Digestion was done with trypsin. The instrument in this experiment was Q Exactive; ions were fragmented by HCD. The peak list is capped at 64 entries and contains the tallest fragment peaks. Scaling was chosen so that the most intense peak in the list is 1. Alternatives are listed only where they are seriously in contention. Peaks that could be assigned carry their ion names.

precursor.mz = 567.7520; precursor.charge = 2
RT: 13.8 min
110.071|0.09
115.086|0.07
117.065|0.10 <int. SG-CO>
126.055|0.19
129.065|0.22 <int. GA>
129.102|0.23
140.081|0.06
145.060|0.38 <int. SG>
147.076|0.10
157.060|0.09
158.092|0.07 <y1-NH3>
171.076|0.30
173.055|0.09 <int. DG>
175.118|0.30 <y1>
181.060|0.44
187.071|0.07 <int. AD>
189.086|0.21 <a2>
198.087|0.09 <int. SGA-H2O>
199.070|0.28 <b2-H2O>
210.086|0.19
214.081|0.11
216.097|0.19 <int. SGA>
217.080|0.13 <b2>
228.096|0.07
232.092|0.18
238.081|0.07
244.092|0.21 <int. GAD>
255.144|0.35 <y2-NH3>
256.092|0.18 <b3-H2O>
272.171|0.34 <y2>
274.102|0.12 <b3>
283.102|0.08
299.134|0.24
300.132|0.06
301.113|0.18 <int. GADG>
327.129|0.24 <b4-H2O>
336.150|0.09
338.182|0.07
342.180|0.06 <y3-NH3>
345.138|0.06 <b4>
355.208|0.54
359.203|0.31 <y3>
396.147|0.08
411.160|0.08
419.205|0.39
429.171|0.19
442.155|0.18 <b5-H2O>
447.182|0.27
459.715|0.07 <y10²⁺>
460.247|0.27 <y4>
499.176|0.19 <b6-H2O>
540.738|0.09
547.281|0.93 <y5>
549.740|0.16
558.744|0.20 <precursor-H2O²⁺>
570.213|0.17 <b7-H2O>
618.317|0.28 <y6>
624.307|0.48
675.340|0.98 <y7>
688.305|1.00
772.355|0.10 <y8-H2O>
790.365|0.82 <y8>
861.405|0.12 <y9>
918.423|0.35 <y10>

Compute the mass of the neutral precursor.
The neutral mass is 1133.489 Da, from (m/z − 1.00728) × 2.

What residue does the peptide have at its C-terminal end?
The residue is arginine (R).

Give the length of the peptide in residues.
The peptide is 12 residues long.

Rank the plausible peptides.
{"ESGADGASTSPR": "99%"}

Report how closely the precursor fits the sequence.
By calculation the m/z is 567.7547, which means an error of -4.8 ppm.

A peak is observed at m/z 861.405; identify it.
The peak at m/z 861.405 belongs to y9, i.e. the last 9 residues (ADGASTSPR), charge 1+.

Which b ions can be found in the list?
b2, b3 and b4.

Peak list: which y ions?
y1, y2, y3, y4, y5, y6, y7, y8, y9 and y10.